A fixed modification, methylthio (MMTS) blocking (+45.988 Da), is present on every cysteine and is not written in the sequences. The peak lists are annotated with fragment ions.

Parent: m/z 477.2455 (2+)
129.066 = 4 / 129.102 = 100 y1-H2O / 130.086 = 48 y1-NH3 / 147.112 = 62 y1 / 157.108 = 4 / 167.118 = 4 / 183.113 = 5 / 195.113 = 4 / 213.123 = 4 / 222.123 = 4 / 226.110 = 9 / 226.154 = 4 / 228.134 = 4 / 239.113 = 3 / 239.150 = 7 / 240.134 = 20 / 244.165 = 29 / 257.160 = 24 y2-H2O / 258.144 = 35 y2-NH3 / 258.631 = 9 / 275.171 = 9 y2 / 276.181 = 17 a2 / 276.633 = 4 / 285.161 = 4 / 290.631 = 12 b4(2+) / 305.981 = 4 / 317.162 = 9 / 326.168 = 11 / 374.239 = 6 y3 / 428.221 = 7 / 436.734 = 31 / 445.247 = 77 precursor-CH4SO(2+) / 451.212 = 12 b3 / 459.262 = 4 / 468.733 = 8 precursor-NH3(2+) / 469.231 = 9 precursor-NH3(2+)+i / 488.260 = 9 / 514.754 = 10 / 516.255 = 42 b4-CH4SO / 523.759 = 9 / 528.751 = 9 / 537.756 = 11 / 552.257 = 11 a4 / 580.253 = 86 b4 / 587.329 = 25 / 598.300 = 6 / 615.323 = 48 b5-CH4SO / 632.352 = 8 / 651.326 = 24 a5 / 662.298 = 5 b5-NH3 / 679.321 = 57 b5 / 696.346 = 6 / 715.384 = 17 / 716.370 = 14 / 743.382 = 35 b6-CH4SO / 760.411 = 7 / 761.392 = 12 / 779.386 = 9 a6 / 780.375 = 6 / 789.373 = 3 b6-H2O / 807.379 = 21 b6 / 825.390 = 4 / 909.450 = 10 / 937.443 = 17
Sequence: RFM[Oxidation]EVQK (0.95)
Chemical formula: C41H68N12O12S
Monoisotopic mass: 952.4800 Da

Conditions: Biological source: Marchantia polymorpha. Digestion of the proteins employed trypsin. Fragmentation was carried out by HCD, with Orbitrap Exploris 480 as the instrument.